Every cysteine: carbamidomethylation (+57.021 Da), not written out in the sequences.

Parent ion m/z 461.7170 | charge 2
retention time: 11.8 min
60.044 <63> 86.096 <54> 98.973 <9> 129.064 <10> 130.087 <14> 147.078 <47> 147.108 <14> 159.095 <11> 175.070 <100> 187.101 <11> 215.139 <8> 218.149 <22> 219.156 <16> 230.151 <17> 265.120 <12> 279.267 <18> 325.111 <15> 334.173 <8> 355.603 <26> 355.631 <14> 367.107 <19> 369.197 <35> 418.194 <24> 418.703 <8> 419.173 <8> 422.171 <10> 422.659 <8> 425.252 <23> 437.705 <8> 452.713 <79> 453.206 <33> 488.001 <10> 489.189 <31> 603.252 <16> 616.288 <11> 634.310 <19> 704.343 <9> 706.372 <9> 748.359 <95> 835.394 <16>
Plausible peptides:
  SSGGEWTAK, fairly high, 95%
Matched intensity: 53% | Bonds covered: 4 of 8
Explained peaks: a1 at 60.044, y1-NH3 at 130.087, a2 at 147.078, b2 at 175.070, y2 at 218.149, y8^2+ at 418.194, p-H2O^2+ at 452.713, p-NH3^2+ at 453.206, y5 at 634.310, y7 at 748.359, y8 at 835.394

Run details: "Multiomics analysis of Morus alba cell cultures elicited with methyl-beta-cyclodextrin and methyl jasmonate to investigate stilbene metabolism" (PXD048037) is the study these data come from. Sample source (organism): Morus alba. The sample: material: suspension culture cells; extract: total protein, phenol extraction, tryptic digest. enzyme=trypsin. Tandem mass spectra were obtained on 6550 iFunnel Q-TOF LC/MS by means of CID fragmentation.